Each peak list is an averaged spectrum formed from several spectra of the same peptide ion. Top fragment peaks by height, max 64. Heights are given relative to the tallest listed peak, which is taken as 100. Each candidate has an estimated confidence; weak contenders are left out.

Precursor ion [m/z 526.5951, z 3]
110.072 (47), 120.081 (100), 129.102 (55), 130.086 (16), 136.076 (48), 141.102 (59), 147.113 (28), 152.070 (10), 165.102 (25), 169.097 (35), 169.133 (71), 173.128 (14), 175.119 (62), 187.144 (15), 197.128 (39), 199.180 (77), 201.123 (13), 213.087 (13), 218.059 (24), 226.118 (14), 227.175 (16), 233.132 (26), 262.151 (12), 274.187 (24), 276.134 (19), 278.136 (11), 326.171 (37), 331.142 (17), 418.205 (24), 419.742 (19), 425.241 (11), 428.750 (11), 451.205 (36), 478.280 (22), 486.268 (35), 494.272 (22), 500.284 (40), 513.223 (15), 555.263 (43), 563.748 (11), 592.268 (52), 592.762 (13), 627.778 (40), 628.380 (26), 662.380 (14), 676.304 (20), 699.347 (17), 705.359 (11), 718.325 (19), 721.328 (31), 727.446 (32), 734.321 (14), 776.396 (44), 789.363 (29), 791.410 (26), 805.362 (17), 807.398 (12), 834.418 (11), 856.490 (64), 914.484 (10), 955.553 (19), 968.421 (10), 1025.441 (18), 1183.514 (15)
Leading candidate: LIPAGTGYAY[Oxidation]HQDR
P(correct): 99%
Modified residues: oxidation on Y10
Formula: C70H104N20O22
Monoisotopic mass: 1576.7634 Da
Explained intensity: 30%
From protein: DNA-directed RNA polymerase subunit beta' (rpoC, P0A8T7)
Position in protein: 1356-1369
Order not shown by the fragments: Q12-D13
Peaks accounted for: imm H at 110.07 | imm Y at 136.08 | y1 at 175.12 | a2 at 199.18 | PAG internal at 226.12 | b2 at 227.18 | y4²⁺ at 278.14 | y3 at 418.21 | y12³⁺ at 451.21 | y8²⁺ at 513.22 | y4 at 555.26 | y9²⁺ at 563.75 | y11²⁺ at 627.78 | y12²⁺ at 676.30 | y5 at 734.32 | y6 at 805.36 | y7 at 968.42 | y8 at 1025.44 | y10 at 1183.51

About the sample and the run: In terms of species, the sample is from Escherichia coli. Which fragmentation method? HCD.